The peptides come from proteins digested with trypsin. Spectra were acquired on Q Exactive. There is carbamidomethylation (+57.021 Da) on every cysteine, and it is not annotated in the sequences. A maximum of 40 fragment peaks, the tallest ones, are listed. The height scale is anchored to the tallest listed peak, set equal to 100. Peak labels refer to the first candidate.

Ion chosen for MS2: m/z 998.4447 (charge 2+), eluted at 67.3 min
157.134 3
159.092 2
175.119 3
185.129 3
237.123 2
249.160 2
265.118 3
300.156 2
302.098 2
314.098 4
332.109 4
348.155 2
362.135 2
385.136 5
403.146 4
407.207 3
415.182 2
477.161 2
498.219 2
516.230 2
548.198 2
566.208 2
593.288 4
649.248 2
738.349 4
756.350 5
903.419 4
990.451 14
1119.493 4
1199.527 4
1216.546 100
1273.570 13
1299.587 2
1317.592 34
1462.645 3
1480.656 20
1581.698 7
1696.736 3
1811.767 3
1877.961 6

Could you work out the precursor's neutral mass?
1994.875 Da, where the mass equals 2 times (m/z − 1.00728).

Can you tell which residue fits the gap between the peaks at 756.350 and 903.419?
Gap: 147.069 | Match: phenylalanine (F) | Residue mass: 147.068

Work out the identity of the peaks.
y1 = 175.119, y3 = 407.207, y4 = 593.288, y5 = 756.350, y6 = 903.419, y7 = 990.451, y8 = 1119.493, y9 = 1216.546, y10 = 1317.592, y11 = 1480.656, y12 = 1581.698, y13 = 1696.736, y14 = 1811.767, b2 = 185.129, b3 = 300.156, b4 = 415.182, b5 = 516.230, y9-NH3 = 1199.527, y10-H2O = 1299.587, y11-H2O = 1462.645, b5-H2O = 498.219, a2 = 157.134, int(TY-CO) = 237.123, int(TY) = 265.118, int(ADD) = 302.098, int(DDT-H2O) = 314.098, int(DDT) = 332.109, int(ADDT) = 403.146, imm. W = 159.092

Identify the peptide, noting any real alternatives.
IADDTYTPESFYWTMR
ID confidence: 99%

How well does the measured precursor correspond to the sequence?
We calculate m/z 998.4433, so the error is +1.4 ppm.